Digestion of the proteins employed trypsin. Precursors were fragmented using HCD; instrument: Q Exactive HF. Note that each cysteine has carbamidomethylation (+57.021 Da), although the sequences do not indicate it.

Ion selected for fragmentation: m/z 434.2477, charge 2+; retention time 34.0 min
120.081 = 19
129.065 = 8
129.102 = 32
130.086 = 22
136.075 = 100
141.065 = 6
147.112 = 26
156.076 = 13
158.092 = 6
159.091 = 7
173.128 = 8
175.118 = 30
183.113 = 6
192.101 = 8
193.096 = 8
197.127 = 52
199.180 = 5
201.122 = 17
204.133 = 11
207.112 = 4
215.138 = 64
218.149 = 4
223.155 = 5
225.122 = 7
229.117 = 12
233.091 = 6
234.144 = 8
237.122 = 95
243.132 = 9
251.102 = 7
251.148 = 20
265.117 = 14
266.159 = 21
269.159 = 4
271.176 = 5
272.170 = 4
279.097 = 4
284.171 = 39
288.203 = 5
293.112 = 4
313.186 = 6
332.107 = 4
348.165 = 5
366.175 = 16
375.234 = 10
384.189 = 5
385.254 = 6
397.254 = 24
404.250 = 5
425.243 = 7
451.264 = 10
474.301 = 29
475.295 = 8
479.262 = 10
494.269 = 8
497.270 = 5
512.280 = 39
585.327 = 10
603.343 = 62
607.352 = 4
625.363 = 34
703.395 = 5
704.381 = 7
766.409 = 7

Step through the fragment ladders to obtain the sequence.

Neutral precursor mass: 866.481 Da, from m/z 434.2477 at charge 2+.

For the y series, read from the C-terminus and start from water plus a proton (19.018):
y1 147.112: +128.094 = K
y2 284.171: +137.059 = H
y3 397.254: +113.083 = L/I
y4 512.280: +115.026 = D
y5 625.363: +113.083 = L/I
Remaining mass between the last y ion and MH+: 242.13 = a gap that may be E + L/I, or K + N (this step gives no order)

So far the sequence reads [242.13]LDLHK, with masses in place of the unread parts. Any L could be I.

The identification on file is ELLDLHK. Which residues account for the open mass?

- EL: calculated 242.127, observed 242.13
Its calculated mass is 866.486 Da, and the precursor gives 866.481.

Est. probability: 98%
Assigned peaks:
y1-H2O	129.102
y1-NH3	130.086
y1	147.112
a2	215.138
b2-H2O	225.122
b2	243.132
y2-H2O	266.159
y2	284.171
y5^2	313.186
int(DLH)	366.175
y3	397.254
parent-H2O^2	425.243
int(LDLH)	479.262
y4-H2O	494.269
y4	512.280
y5-H2O	607.352
y5	625.363
Likely also present: TYEVSLR, 2+, precursor 434.23. Ions: y1 175.118, b2 265.117, y2 288.203, y3 375.234, y4 474.301, y5 603.343, y6 766.409